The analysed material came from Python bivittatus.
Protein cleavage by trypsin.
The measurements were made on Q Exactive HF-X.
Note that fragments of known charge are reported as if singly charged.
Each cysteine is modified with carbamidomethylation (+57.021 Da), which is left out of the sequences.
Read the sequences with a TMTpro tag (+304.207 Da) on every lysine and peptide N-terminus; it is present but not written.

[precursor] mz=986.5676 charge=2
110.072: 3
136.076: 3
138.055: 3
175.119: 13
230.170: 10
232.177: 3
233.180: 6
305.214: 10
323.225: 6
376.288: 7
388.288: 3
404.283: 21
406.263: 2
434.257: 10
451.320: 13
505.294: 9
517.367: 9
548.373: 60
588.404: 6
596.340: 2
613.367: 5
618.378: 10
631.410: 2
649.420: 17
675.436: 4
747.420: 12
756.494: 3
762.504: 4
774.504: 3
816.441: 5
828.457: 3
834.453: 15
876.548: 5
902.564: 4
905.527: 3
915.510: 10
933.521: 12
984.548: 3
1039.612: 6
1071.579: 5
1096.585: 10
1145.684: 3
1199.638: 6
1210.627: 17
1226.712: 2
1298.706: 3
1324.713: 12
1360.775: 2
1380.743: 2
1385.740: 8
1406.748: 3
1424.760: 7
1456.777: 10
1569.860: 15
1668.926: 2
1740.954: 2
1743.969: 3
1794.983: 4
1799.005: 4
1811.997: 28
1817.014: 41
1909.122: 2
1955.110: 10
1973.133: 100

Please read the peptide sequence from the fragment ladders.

A precursor at m/z 986.5676 with charge 2+ means a neutral mass of 1971.121 Da.

y series, read from the C-terminus, starting from water plus a proton (19.018):
y1 451.320: +432.302 = K(+304.21)
y2 548.373: +97.053 = P
y3 649.420: +101.047 = T
y4 762.504: +113.084 = L/I
y5 876.548: +114.044 = N
y6 1039.612: +163.064 = Y
Gap between the last y ion and the whole peptide (MH+): 932.52 = residues left unassigned

Reading from the N-terminal end, the b series starts at a proton (1.007):
b1 434.257: +433.250 = E with the terminal +304.21
b2 505.294: +71.037 = A
b3 618.378: +113.084 = L/I
b4 747.420: +129.042 = E
b5 834.453: +87.033 = S
b6 933.521: +99.068 = V
b7 1096.585: +163.064 = Y
b8 1210.627: +114.042 = N
b10 1424.760: +214.133 = a gap consistent with L/I + T
The last b ion falls 529.36 short of MH+ minus water, which corresponds to a gap consistent with K(+304.21) + P

The spectrum matches EALESVYNITPK, whose calculated mass is 1971.117 Da. The masses do not tell L from I, so that choice is not read from the ladders.

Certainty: 99%
Fragment ions: 136.076 imm. Y | 305.214 whole tag | 406.263 a1 | 434.257 b1 | 451.320 y1 | 505.294 b2 | 548.373 y2 | 618.378 b3 | 631.410 y3-H2O | 649.420 y3 | 747.420 b4 | 762.504 y4 | 816.441 b5-H2O | 834.453 b5 | 876.548 y5 | 905.527 a6 | 915.510 b6-H2O | 933.521 b6 | 1039.612 y6 | 1096.585 b7 | 1210.627 b8 | 1406.748 b10-H2O | 1424.760 b10